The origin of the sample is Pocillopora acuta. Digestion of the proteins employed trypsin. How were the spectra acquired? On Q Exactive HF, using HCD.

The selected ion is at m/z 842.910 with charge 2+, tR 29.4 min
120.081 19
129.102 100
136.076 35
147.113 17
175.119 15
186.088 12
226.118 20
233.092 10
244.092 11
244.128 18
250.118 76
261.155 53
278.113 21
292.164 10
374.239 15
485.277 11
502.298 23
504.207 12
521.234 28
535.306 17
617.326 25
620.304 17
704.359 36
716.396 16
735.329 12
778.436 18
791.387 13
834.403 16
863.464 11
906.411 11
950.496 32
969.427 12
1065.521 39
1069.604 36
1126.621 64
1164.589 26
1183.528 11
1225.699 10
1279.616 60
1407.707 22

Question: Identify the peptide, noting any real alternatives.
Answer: NYKDVDSFVDQINK 0.99

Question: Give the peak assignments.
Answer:
| m/z | ion |
|---|---|
| 147.11 | y1 |
| 261.16 | y2 |
| 374.24 | y3 |
| 502.30 | y4 |
| 617.33 | y5 |
| 716.40 | y6 |
| 863.46 | y7 |
| 950.50 | y8 |
| 1065.52 | y9 |
| 1164.59 | y10 |
| 1279.62 | y11 |
| 1407.71 | y12 |
| 704.36 | y12^2 |
| 278.11 | b2 |
| 521.23 | b4 |
| 620.30 | b5 |
| 735.33 | b6 |
| 969.43 | b8 |
| 1183.53 | b10 |
| 129.10 | y1-H2O |
| 244.13 | y2-NH3 |
| 485.28 | y4-NH3 |
| 504.21 | b4-NH3 |
| 250.12 | a2 |
| 834.40 | parent-NH3^2 |
| 244.09 | DQ internal |
| 292.16 | YK internal |
| 120.08 | F immonium |
| 136.08 | Y immonium |

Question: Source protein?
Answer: Sodium/potassium-transporting ATPase subunit beta (pdam_00001774, A0A3M6TNE4, Pocillopora damicornis), residues 106 to 119; number of other genes with the same peptide: 1.

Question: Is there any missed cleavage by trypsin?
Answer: n = 1; after K3.